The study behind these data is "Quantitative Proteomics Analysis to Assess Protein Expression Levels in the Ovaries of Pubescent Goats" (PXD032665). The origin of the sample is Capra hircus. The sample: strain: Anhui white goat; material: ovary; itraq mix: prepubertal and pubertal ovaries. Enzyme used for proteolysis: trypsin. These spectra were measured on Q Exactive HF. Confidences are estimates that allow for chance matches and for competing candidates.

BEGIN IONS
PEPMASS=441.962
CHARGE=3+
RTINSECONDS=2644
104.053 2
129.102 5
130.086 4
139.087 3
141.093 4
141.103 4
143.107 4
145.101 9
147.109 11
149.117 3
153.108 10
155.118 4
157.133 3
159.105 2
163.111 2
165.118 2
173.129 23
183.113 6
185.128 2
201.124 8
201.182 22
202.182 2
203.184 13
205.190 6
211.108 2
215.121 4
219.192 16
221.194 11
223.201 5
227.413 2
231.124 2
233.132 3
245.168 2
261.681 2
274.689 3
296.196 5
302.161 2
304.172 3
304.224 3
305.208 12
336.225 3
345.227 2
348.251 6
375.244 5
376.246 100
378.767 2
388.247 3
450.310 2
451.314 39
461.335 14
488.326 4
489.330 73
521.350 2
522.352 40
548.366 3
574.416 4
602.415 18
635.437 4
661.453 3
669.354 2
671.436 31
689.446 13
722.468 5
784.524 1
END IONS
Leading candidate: [iTRAQ8plex]-ALLSLAK[iTRAQ8plex]
Confidence in the match: firm
Other possibilities: none in contention
Chemical formula: C47[13C]14H110N14[15N]2O15 | Explained intensity: 65% | Backbone bonds with an ion: 6 of 6 | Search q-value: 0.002
What each peak is:
y1: 451.314
y2: 522.352
y2 2+: 261.681
y3: 635.437
y4: 722.468
b1: 376.246
b2: 489.330
b3: 602.415
b4: 689.446
b4-H2O: 671.436
b5-H2O: 784.524
a1: 348.251
a2: 461.335
a3: 574.416
a4: 661.453
internal LA-CO: 157.133
internal LS-CO: 173.129
internal LS-H2O: 183.113
internal LA: 185.128
internal LS: 201.124